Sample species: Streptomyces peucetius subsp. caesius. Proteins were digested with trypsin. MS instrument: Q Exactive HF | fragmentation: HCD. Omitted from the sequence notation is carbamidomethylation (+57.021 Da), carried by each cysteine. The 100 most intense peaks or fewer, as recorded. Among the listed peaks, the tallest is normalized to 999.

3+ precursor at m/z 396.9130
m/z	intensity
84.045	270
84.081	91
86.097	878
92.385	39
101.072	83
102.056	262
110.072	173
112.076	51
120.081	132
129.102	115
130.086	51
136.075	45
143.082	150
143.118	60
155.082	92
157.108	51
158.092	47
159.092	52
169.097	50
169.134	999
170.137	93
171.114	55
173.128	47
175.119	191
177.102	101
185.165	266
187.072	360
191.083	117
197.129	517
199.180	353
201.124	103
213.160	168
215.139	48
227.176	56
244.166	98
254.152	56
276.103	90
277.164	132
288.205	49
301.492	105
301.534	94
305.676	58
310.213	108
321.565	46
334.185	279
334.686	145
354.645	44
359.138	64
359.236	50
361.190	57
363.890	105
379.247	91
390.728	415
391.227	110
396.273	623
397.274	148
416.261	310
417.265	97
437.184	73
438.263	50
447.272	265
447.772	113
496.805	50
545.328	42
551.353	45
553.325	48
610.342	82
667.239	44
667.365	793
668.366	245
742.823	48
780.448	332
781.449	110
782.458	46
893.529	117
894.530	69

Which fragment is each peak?
169.134 a2, 86.097 L/I immonium, 667.365 y7, 197.129 b2, 390.728 y8++, 199.180 int(LI-CO), 780.448 y8, 416.261 y4, 334.185 y7++, 185.165 int(VL-CO), 447.272 y9++, 668.366 y7 isotope, 175.119 y1, 110.072 H immonium, 213.160 int(VL), 334.686 y7++ isotope, 277.164 y5++, 893.529 y9, 447.772 y9++ isotope, 781.449 y8 isotope, 391.227 y8++ isotope, 310.213 int(PVL), 363.890 y11+++, 417.265 y4 isotope, 170.137 a2 isotope, 610.342 y6, 894.530 y9 isotope, 143.118 int(IG-CO), 305.676 y6++, 227.176 int(LI), 171.114 int(IG), 157.108 y1-H2O, 496.805 y10++, 359.236 y3, 288.205 y2, 553.325 y5, 158.092 y1-NH3, 782.458 y8 2nd isotope, 545.328 y11++

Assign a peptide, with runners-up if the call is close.
#1 VPVLIGGHGAIR | 0.99